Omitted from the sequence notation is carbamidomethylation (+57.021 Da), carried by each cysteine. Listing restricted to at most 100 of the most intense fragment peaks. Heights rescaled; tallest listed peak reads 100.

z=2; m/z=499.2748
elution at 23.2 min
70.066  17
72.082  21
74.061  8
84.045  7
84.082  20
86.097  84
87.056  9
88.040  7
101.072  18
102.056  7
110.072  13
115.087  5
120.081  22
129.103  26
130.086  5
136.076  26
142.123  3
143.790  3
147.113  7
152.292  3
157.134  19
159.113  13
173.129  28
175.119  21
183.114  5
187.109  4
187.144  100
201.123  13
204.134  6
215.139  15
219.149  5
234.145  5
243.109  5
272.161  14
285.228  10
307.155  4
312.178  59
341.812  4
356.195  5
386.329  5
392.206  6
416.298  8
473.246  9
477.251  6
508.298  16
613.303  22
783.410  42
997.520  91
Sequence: TIGISVDHR - 98%
Mods: none | Molecular formula: C42H72N14O14 | Precursor mass error: -0.2 ppm | Cleavages seen: 5 of 8 | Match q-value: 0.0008 | Observed mass: 996.535 Da | Order not fixed by the main ion series: T1-I2, S5-D7
Explained peaks: 72.082 [immonium V], 74.061 [a1], 86.097 [immonium L/I], 88.040 [immonium D], 110.072 [immonium H], 159.113 [int(SV-CO)], 173.129 [int(IS-CO)], 175.119 [y1], 183.114 [int(IS-H2O)], 187.109 [int(SV)], 187.144 [a2], 201.123 [int(IS)], 215.139 [b2], 272.161 [b3], 307.155 [y5²⁺], 312.178 [y2], 392.206 [y7²⁺], 613.303 [y5], 783.410 [y7]

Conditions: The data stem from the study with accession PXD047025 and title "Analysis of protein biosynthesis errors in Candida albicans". The sample is from Candida albicans. Sample conditions: strain: T0; genotype: wild type; material: cells; medium: YPD; time: exponential phase (OD 1.0-1.5). The digestion used trypsin. The peptides were measured on Q Exactive.